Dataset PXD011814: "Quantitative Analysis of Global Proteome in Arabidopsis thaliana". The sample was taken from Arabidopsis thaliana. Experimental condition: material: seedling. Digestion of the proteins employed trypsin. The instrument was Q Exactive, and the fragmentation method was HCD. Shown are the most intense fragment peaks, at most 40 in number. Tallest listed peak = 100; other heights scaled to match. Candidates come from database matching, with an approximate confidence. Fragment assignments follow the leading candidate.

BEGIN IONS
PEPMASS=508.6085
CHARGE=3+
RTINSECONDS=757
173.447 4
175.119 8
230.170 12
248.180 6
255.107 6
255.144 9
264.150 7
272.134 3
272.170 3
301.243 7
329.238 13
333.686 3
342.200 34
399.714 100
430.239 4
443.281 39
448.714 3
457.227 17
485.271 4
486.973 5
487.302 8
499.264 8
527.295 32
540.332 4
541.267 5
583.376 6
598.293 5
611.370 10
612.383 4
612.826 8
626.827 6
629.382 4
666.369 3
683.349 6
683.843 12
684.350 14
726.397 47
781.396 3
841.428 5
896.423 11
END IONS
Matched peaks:
| m/z | ion |
|---|---|
| 175.119 | y1 +R |
| 272.170 | y2 +P |
| 430.239 | y4 +SA |
| 527.295 | y5 +P |
| 264.150 | y5 2+ |
| 342.200 | y6 2+ +R |
| 399.714 | y7 2+ +D |
| 457.227 | y8 2+ +N(deam) |
| 541.267 | y10 2+ +PA |
| 598.293 | y11 2+ +N |
| 329.238 | b1 +(tmt)-V |
| 443.281 | b2 +N |
| 540.332 | b3 +P |
| 611.370 | b4 +A |
| 726.397 | b5 +N(deam) |
| 841.428 | b6 +D |
| 499.264 | b7 2+ +R |
| 626.827 | b10 2+ +PSA |
| 255.144 | y2-NH3 |
| 666.369 | y6-NH3 |
| 333.686 | y6-NH3 2+ |
| 781.396 | y7-NH3 |
| 896.423 | y8-NH3 |
| 448.714 | y8-NH3 2+ |
| 301.243 | a1 |
| 583.376 | a4 |
| 272.134 | int. DR |
| 230.170 | whole tag |
What it could be:
* (tmt)-VNPAN(deam)DRPSAPR - confident, 99%
Elemental formula: C61[13C]4H107N20[15N]O21
Theoretical neutral mass: 1522.8055 Da
Intensity explained: 84%
Backbone bonds with an ion: 10 of 11
Precursor neutral mass: 1522.804 Da
Residues whose order the peaks leave open: S9-A10